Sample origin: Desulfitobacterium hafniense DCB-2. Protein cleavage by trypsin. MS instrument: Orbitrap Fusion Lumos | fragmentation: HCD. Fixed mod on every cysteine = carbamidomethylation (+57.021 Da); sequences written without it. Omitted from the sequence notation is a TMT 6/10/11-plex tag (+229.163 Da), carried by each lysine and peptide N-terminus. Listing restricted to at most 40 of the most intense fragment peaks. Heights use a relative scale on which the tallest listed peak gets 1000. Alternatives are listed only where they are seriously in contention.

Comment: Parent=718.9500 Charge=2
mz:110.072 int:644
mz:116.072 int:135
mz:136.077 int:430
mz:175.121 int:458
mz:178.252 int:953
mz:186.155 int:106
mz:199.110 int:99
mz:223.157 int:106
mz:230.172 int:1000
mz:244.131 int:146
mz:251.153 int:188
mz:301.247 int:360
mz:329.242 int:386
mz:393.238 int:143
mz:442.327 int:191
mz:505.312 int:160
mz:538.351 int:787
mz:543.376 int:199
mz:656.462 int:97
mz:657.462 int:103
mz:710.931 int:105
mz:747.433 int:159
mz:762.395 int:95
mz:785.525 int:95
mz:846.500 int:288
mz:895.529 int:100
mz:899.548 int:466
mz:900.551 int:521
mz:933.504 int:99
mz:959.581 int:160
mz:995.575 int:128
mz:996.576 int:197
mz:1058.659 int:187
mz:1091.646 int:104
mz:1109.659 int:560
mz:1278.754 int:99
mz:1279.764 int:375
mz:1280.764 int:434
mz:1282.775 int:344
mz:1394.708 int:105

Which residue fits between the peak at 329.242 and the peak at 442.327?
The gap comes to 113.085. The residue that fits is leucine or isoleucine (L/I), residue mass 113.084.

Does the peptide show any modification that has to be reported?
No, none.

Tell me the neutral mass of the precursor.
Multiplying (m/z − 1.00728) by 2 gives a neutral mass of 1435.885 Da.

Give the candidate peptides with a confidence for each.
VITLQDHLLR (99%)

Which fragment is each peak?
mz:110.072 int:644 imm. H
mz:116.072 int:135 unassigned
mz:136.077 int:430 unassigned
mz:175.121 int:458 y1
mz:178.252 int:953 unassigned
mz:186.155 int:106 unassigned
mz:199.110 int:99 unassigned
mz:223.157 int:106 unassigned
mz:230.172 int:1000 tag ion
mz:244.131 int:146 unassigned
mz:251.153 int:188 unassigned
mz:301.247 int:360 a1
mz:329.242 int:386 b1
mz:393.238 int:143 unassigned
mz:442.327 int:191 b2
mz:505.312 int:160 unassigned
mz:538.351 int:787 y4
mz:543.376 int:199 b3
mz:656.462 int:97 b4
mz:657.462 int:103 unassigned
mz:710.931 int:105 unassigned
mz:747.433 int:159 unassigned
mz:762.395 int:95 unassigned
mz:785.525 int:95 unassigned
mz:846.500 int:288 unassigned
mz:895.529 int:100 unassigned
mz:899.548 int:466 b6
mz:900.551 int:521 b6 13C
mz:933.504 int:99 unassigned
mz:959.581 int:160 unassigned
mz:995.575 int:128 y8
mz:996.576 int:197 unassigned
mz:1058.659 int:187 unassigned
mz:1091.646 int:104 unassigned
mz:1109.659 int:560 unassigned
mz:1278.754 int:99 unassigned
mz:1279.764 int:375 unassigned
mz:1280.764 int:434 unassigned
mz:1282.775 int:344 unassigned
mz:1394.708 int:105 unassigned

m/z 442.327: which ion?
What appears at m/z 442.327 is b2, namely the first 2 residues (VI), charge 1+.

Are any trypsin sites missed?
No missed sites.